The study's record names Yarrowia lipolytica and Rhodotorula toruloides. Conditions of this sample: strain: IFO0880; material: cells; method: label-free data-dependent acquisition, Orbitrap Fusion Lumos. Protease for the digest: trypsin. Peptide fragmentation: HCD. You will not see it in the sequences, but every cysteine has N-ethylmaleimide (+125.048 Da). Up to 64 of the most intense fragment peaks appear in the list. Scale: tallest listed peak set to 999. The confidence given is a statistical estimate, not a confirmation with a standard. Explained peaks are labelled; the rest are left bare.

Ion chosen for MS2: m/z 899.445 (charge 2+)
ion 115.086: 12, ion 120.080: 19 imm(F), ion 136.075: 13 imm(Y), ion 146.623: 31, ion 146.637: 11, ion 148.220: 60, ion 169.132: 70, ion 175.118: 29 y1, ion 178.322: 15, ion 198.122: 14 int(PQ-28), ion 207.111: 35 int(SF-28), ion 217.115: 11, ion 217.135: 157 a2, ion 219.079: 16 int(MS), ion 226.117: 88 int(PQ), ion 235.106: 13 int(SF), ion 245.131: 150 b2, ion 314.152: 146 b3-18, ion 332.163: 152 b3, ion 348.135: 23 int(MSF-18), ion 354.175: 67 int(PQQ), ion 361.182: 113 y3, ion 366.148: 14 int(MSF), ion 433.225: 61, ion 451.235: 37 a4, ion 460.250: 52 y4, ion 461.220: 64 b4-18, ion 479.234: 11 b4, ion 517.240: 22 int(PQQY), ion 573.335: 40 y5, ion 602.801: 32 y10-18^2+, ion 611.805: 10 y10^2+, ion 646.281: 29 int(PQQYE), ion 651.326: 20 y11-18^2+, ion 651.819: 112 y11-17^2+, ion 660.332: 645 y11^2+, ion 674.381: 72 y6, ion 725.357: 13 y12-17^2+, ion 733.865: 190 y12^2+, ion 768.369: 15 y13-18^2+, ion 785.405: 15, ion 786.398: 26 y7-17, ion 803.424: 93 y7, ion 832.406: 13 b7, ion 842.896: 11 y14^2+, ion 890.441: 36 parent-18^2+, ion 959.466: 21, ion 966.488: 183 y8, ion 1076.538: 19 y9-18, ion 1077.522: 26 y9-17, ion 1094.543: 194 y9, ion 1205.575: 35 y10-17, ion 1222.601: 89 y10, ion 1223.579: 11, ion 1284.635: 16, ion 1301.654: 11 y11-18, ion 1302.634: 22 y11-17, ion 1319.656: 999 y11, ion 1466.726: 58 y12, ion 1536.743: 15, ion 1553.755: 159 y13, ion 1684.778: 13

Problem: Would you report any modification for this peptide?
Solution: No, there is none to report.

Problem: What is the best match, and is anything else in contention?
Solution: IMSFPQQYETLVGER
P(correct): 0.99
Competing matches: none